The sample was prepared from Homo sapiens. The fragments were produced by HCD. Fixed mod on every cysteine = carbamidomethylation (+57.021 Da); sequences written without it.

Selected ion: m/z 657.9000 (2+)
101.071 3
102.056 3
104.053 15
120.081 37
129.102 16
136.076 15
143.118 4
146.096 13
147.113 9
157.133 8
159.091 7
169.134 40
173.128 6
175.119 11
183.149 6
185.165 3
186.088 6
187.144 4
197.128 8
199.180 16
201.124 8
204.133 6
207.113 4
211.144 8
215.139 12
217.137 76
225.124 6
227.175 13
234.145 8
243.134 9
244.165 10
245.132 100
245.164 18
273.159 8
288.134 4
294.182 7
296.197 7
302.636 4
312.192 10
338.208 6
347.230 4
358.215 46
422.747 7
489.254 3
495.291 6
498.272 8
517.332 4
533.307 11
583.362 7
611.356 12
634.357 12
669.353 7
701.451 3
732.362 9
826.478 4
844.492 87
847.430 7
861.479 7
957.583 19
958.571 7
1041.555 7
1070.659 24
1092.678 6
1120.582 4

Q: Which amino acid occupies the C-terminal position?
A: Residue: lysine (K).

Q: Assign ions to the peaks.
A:
| m/z | ion |
|---|---|
| 104.053 | imm(M) |
| 129.102 | y1-18 |
| 147.113 | y1 |
| 159.091 | imm(W) |
| 173.128 | internal LS-28 |
| 183.149 | internal LP-28 |
| 187.144 | internal LT-28 |
| 197.128 | internal LT-18 |
| 199.180 | internal LL-28 |
| 201.124 | internal LS |
| 211.144 | internal LP |
| 215.139 | internal LT |
| 217.137 | a2 |
| 227.175 | internal LL |
| 234.145 | y2 |
| 245.132 | b2 |
| 288.134 | internal TW |
| 294.182 | internal PLT-18 |
| 312.192 | internal PLT |
| 347.230 | y3 |
| 358.215 | b3 |
| 422.747 | y7^2+ |
| 498.272 | internal PLTW |
| 533.307 | y4 |
| 611.356 | internal PLTWL |
| 634.357 | y5 |
| 826.478 | y7-18 |
| 844.492 | y7 |
| 957.583 | y8 |
| 1070.659 | y9 |

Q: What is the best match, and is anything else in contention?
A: IMLLPLTWLSK
Match confidence: 0.99

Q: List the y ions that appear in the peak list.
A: y1, y2, y3, y4, y5, y7, y8 and y9.

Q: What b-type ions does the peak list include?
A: b2 and b3.

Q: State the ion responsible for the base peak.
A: m/z 245.132, ion b2, the first 2 residues (IM), charge 1+.

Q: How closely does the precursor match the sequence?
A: The m/z calculates to 657.8963, so the error is +5.6 ppm.